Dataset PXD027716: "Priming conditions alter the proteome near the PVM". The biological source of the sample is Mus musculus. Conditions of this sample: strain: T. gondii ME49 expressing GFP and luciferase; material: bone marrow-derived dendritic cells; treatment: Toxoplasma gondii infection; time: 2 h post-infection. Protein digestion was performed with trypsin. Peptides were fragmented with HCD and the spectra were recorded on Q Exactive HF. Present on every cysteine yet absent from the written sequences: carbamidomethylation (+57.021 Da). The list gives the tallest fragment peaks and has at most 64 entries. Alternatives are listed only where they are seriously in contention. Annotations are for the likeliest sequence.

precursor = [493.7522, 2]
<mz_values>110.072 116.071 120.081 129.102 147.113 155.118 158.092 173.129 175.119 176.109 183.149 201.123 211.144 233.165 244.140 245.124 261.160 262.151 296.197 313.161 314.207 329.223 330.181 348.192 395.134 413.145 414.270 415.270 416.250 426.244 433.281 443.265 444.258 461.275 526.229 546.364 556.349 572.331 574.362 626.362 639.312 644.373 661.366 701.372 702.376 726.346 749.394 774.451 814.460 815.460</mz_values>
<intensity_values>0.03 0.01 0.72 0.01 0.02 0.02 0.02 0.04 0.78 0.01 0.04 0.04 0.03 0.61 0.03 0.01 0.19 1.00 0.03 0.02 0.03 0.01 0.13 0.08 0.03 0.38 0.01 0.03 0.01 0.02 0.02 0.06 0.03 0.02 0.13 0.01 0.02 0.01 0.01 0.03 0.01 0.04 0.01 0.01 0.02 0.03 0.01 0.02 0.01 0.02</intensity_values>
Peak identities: 129.102: y1-H2O; 147.113: y1; 261.160: y2; 330.181: y3-H2O; 348.192: y3; 443.265: y4-H2O; 461.275: y4; 526.229: b4; 639.312: b5; 726.346: b6
Top hit: QYAYLSNK
Estimated probability: 90%
Modified residues: none
Monoisotopic mass: 985.4869 Da
Explained intensity: 14%
Cleavages seen: 4 of 7
Source protein: Transcriptional regulator Kaiso (Zbtb33, Q8BN78)
Protein positions: 594-601
Protein's organism: Mus musculus
Measured neutral mass: 985.490 Da
Order not shown by the fragments: Q1-Y4